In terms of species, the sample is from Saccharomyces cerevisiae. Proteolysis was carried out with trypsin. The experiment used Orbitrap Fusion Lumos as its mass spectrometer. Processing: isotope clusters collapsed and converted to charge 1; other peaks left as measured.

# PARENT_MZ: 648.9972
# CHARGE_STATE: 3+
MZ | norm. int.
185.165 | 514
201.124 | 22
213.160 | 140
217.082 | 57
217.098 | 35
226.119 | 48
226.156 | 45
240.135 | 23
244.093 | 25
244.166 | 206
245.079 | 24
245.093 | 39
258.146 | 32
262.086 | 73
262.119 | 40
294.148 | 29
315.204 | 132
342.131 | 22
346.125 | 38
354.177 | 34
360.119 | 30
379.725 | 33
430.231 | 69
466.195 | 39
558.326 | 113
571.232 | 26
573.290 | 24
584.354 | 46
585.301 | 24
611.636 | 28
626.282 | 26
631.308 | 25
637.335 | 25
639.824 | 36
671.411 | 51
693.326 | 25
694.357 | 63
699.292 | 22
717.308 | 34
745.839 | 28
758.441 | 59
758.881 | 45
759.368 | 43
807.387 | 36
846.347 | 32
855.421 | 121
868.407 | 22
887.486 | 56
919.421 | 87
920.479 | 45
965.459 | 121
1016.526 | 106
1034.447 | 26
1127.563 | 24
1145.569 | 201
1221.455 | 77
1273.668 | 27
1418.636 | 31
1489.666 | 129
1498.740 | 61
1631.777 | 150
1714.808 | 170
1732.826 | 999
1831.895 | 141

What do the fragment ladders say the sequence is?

The precursor, m/z 648.9972 with charge state 3+, has neutral mass 1943.970 Da.

y series (read from the C-terminus; start 19.018, water plus a proton):
y2 244.166: +225.148 = possibly K + P (order not shown)
y3 315.204: +71.038 = A
y4 430.231: +115.027 = D
y5 558.326: +128.095 = K
y6 671.411: +113.085 = L/I
y7 758.441: +87.030 = S
y8 887.486: +129.045 = E
y9 1016.526: +129.040 = E
y10 1145.569: +129.043 = E
y11 1273.668: +128.099 = K
y? 1631.777: +358.109 = a gap, not read here
y? 1732.826: +101.049 = T
y? 1831.895: +99.069 = V
From the final y ion to the whole peptide (MH+): 113.08 = L/I

So far the sequence reads LVT{358.109}KEEESLKDA{225.148}, with masses in place of the unread parts. L = Leu or Ile.

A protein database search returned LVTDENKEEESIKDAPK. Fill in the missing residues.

- DEN: calculated 358.112, observed 358.109
- PK: calculated 225.148, observed 225.148
Peptide mass: 1943.969 Da (calculated).

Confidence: 99%
What each peak is: 244.17 y2 +PK, 315.20 y3 +A, 430.23 y4 +D, 558.33 y5 +K, 671.41 y6 +I, 758.44 y7 +S, 379.73 y7²⁺, 887.49 y8 +E, 1016.53 y9 +E, 1145.57 y10 +E, 573.29 y10²⁺, 1273.67 y11 +K, 637.34 y11²⁺, 694.36 y12²⁺ +N, 758.88 y13²⁺ +E, 1631.78 y14 +D, 1732.83 y15 +T, 1831.90 y16 +V, 213.16 b2 +LV, 226.16 y2-H2O, 1127.56 y10-H2O, 1714.81 y15-H2O, 1498.74 b13-NH3, 807.39 b14-NH3²⁺, 185.17 a2, 201.12 int VT, 217.08 int TD, 240.14 int KE-H2O, 244.09 int EN, 245.08 int DE, 258.15 int KE, 346.13 int TDE